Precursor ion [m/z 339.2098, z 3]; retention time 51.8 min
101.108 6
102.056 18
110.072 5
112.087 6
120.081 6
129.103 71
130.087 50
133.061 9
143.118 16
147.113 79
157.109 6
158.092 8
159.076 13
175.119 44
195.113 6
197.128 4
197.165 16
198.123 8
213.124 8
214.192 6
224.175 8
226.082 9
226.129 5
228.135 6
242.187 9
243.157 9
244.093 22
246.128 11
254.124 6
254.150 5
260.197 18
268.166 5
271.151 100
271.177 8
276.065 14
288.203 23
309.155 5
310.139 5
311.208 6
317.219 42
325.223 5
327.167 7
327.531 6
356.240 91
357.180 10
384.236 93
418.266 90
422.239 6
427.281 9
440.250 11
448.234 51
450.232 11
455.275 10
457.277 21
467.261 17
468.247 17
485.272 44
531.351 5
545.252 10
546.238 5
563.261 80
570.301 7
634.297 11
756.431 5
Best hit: KINELTGIK [0.99]
Calculated monoisotopic mass: 1014.6073 Da
Matched intensity: 39%
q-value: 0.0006
Source protein: 26S proteasome regulatory subunit 7 (PSMC2, P35998)
Protein positions: 58-66
Species: Homo sapiens
Neutral mass: 1014.608 Da
Residues whose order the peaks leave open: K1-I2, N3-E4
Peak annotations: [(101.108, "a1"), (102.056, "immonium E"), (129.103, "y1-H2O"), (130.087, "y1-NH3"), (147.113, "y1"), (214.192, "a2"), (224.175, "b2-H2O"), (242.187, "b2"), (260.197, "y2"), (317.219, "y3"), (357.180, "internal INE"), (418.266, "y4"), (457.277, "a4"), (467.261, "b4-H2O"), (468.247, "b4-NH3"), (485.272, "b4"), (531.351, "y5"), (756.431, "b7")]
Probably mixed in: RNLADC[Carbamidomethyl]LR, 3+, precursor 339.85. Ions: y1 175.119, b2 271.151, y2 288.203, b3 384.236, y3 448.234, b4 455.275, y4 563.261, b5 570.301, y5 634.297

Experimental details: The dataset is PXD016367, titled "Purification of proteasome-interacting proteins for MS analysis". Derived from Homo sapiens. Sample details: strain: HCT116; material: cells; genotype: PSMD6-EGFP-3xFLAG knock-in (homozygous); treatment: formaldehyde cross-linking 0.2%; extract: anti-FLAG pull-down, FLAG peptide elution. Digestion: trypsin. Instrument: Q Exactive, HCD.